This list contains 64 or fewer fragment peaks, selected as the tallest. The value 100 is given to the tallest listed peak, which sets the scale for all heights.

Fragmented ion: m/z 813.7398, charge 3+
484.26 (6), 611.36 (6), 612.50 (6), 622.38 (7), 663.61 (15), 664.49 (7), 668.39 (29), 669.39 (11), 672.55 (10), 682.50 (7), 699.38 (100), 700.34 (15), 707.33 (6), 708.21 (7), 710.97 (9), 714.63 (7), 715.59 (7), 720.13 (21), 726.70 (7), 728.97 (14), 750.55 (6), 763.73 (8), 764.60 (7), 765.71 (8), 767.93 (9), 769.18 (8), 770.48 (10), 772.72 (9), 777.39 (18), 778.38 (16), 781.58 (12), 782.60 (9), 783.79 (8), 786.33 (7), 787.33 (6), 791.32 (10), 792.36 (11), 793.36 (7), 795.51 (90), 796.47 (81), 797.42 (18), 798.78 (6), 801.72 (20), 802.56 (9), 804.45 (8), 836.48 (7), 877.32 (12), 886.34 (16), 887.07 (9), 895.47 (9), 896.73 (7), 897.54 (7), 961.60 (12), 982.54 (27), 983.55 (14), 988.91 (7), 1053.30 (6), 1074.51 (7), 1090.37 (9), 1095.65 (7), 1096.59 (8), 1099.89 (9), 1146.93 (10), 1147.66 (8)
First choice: LQPHEFQ[+0.9840]GGTFTISNLGM[+15.9949]FGIK - possible; alternatively LQ[+0.9840]PHEFQGGTFTISNLGM[+15.9949]FGIK - unlikely; alternatively LQPHEFQGGTFTISN[+0.9840]LGM[+15.9949]FGIK - unlikely
The site of the modification is ambiguous.
Protein match: Dihydrolipoyllysine-residue acetyltransferase component of pyruvate dehydrogenase complex, mitochondrial (DLAT, P10515)
Residues: 553-574
Taxon: Homo sapiens
Neutral mass: 2438.198 Da
Fragment matches for the first candidate: 611.36: y5, 622.38: b11(2+), 668.39: y6, 669.39: y6 iso1, 672.55: y12(2+), 781.58: y7, 886.34: b16(2+), 895.47: y8, 982.54: y9 or y18(2+), 1095.65: y10, 1096.59: b10, 1099.89: y20(2+)

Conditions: The sample material stems from Homo sapiens. The sample: strain: HEK293T; material: cells; treatment: bait: MALAT1-targeting guide RNA; method: CARPID proximity labelling, LC-MS/MS. The protease here was trypsin. Low-resolution MS/MS; allow 0.5 m/z on fragment masses.